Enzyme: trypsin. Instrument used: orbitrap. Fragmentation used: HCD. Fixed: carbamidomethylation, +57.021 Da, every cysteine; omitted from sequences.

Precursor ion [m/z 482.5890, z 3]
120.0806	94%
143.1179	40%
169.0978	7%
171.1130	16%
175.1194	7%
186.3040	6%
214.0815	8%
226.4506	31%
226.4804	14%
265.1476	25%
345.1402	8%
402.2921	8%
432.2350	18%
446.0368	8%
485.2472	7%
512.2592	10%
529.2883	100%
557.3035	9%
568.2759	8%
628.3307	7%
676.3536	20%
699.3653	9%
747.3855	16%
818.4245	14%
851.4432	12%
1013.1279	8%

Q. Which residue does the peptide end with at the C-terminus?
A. R, arginine.

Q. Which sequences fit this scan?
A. AVIDSAAAAFPAWR
Match confidence: 0.99

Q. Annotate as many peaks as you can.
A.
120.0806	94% F immonium
143.1179	40% a2
169.0978	7% int. PA
171.1130	16% b2
175.1194	7% y1
186.3040	6% unknown
214.0815	8% unknown
226.4506	31% unknown
226.4804	14% unknown
265.1476	25% y4^2
345.1402	8% int. DSAA
402.2921	8% unknown
432.2350	18% y3
446.0368	8% unknown
485.2472	7% unknown
512.2592	10% y4-17
529.2883	100% y4
557.3035	9% unknown
568.2759	8% unknown
628.3307	7% b7
676.3536	20% y5
699.3653	9% b8
747.3855	16% y6
818.4245	14% y7
851.4432	12% unknown
1013.1279	8% unknown

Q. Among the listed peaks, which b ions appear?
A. b2, b7 and b8.

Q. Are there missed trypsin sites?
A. No.

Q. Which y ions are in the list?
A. y1, y3, y4, y5, y6 and y7.

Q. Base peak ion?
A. m/z 529.2883 corresponds to y4, i.e. the last 4 residues (PAWR), charge 1+.